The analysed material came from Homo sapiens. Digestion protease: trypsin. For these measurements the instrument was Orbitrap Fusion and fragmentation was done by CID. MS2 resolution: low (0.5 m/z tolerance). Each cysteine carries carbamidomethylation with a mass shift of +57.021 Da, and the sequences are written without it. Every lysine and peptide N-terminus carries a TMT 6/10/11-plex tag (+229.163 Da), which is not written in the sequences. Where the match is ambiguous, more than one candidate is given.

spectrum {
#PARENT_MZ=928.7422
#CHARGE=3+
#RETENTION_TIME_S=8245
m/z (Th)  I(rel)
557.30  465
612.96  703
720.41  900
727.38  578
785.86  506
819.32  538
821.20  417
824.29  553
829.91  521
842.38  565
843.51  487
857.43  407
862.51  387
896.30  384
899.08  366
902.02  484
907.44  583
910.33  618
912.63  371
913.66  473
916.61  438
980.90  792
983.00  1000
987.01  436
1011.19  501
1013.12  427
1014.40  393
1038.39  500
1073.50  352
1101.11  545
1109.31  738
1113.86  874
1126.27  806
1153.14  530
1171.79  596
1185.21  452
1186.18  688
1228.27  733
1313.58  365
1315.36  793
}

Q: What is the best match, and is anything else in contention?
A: HDDDWIDPTDMLNYDAASGTM[+15.9949]R
Conf.: 0.99

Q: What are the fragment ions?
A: 720.41 [b10++], 785.86 [b11++], 824.29 [y8+], 829.91 [y15++], 842.38 [b12++], 899.08 [b13++], 980.90 [b14++], 987.01 [y9+], 1011.19 [b6+], 1038.39 [b15++], 1101.11 [y10+], 1109.31 [b17++], 1126.27 [b7+], 1153.14 [b18++]

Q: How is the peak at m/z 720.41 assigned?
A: Peak m/z 720.41 -> b10++: the first 10 residues (HDDDWIDPTD), charge 2+.

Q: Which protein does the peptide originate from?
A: Chloride channel CLIC-like protein 1 (CLCC1, Q96S66), residues 19 to 40.

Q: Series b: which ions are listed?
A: b6, b7, b10, b11, b12, b13, b14, b15, b17 and b18.

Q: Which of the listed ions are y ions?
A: y8, y9, y10 and y15.